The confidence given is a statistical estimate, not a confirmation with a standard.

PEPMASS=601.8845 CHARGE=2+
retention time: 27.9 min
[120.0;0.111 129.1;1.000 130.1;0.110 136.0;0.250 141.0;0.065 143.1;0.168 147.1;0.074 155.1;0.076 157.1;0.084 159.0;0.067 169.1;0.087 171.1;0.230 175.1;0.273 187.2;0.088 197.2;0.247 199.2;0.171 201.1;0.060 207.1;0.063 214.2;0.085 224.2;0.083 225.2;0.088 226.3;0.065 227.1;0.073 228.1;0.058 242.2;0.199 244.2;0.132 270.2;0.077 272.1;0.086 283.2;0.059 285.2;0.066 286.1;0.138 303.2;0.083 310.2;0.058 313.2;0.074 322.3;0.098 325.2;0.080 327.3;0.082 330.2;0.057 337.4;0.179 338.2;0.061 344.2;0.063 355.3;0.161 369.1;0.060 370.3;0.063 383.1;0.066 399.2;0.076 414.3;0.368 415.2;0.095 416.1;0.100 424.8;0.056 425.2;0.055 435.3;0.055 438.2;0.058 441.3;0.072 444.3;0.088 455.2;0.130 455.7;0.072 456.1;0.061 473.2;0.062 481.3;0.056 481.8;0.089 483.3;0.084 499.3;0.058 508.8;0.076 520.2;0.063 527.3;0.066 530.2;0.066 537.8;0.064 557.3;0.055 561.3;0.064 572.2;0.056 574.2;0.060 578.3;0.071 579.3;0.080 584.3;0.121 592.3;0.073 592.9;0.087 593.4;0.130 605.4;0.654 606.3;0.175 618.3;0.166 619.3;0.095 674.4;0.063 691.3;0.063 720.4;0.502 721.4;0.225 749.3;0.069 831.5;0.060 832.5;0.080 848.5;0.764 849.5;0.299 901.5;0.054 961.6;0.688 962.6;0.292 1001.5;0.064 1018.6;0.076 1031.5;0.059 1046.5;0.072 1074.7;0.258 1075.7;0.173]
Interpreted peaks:
175.1,y_1 +R
322.3,y_2 +F
435.3,y_3 +I
605.4,y_5 +GL
303.2,y_5++
720.4,y_6 +D
848.5,y_7 +K
424.8,y_7++
961.6,y_8 +I
481.3,y_8++
1074.7,y_9 +L
537.8,y_9++
242.2,b_2 +KL
355.3,b_3 +I
483.3,b_4 +K
157.1,y_1-H2O
831.5,y_7-NH3
224.2,b_2-H2O
225.2,b_2-NH3
337.4,b_3-H2O
214.2,a_2
327.3,a_3
592.9,precursor-H2O++
120.0,imm F
606.3,y_5 isotope
721.4,y_6 isotope
849.5,y_7 isotope
962.6,y_8 isotope
1075.7,y_9 isotope
Sequences that fit:
#1 KLIKDGLIFR, probability 0.99
PTMs: none; Molecular formula: C57H99N15O13; Calculated monoisotopic mass: 1201.7547 Da; Bonds covered: 8 of 9; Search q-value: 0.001; Protein: Ribosomal protein L19 (CHLRE_02g075700v5, A8IA18); Residues: 43-52; Species: Chlamydomonas reinhardtii; Observed mass: 1201.754 Da

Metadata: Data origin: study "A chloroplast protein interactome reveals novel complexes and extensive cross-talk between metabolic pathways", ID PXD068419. The sample under study is from Chlamydomonas reinhardtii. Sample details: material: cells; genotype: expressing Venus-3xFLAG-tagged chloroplast protein; treatment: anti-FLAG affinity purification; medium: TP medium, air bubbling, 150 umol photons m-2 s-1 light; extract: FLAG pull-down eluate, in-gel tryptic digest. Protease used: trypsin. Data acquired on Orbitrap Fusion Lumos. Fragment m/z values are accurate only to about 0.5.